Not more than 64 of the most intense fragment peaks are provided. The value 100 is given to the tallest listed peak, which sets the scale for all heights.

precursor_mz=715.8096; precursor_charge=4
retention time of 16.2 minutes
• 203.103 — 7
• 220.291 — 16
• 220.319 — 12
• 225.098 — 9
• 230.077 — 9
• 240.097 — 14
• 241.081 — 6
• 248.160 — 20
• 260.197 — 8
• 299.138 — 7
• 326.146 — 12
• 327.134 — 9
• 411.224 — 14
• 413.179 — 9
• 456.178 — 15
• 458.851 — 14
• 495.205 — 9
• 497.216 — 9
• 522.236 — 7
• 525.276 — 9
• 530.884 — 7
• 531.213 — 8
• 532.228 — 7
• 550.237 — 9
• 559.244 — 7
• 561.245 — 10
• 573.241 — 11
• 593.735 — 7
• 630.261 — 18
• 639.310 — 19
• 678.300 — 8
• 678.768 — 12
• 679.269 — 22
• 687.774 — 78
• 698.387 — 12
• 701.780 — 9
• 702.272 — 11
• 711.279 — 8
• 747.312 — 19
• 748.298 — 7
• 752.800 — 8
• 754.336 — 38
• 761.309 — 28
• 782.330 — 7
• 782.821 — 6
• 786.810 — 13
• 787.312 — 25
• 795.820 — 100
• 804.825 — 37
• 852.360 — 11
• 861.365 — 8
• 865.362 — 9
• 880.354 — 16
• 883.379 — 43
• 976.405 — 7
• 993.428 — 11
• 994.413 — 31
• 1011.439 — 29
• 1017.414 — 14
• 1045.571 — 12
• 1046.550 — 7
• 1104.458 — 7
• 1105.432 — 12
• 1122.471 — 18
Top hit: STHSHQSDHQNDFSLQQEDNNYTK (prob. 99%)
PTMs: none
Molecular formula: C117H170N38O47
Theoretical neutral mass: 2859.2081 Da
Precursor mass error: +0.4 ppm
Organism: Plasmodium falciparum
Observed mass: 2859.209 Da
Order not shown by the fragments: S1-H3, S7-D8, T23-K24
Matched peaks: 795.820 b14-H2O++ | 687.774 b12++ | 883.379 y7+ | 754.336 y6+ | 804.825 b14++ | 994.413 y8-NH3+ | 1011.439 y8+ | 761.309 b13++ | 248.160 y2+ | 639.310 y5+ | 747.312 b7-H2O+ | 630.261 b11++ | 1122.471 y9-NH3+ | 880.354 b8+ | 458.851 b12+++ | 411.224 y3+ | 1017.414 b9+ | 326.146 b3+ | 678.768 b12-H2O++ | 852.360 b15-H2O++ | 573.241 b10++ | 993.428 y8-H2O+ | 561.245 y9-H2O++ | 865.362 y7-H2O+ | 230.077 ND internal | 413.179 b4+ | 225.098 HS internal | 550.237 b5+ | 497.216 y8-H2O++ | 678.300 b6+ | 861.365 b15++ | 752.800 b13-NH3++ | 532.228 b5-H2O+ | 748.298 b7-NH3+

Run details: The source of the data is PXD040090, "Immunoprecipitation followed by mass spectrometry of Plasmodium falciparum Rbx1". In terms of species, the sample is from Plasmodium falciparum 3D7. Experimental condition: genotype: episomal PfRbx1-myc expression; treatment: Myc-Trap immunoprecipitation; extract: anti-Myc immunoprecipitate eluate. Digested with trypsin. Setup: Q Exactive HF, HCD.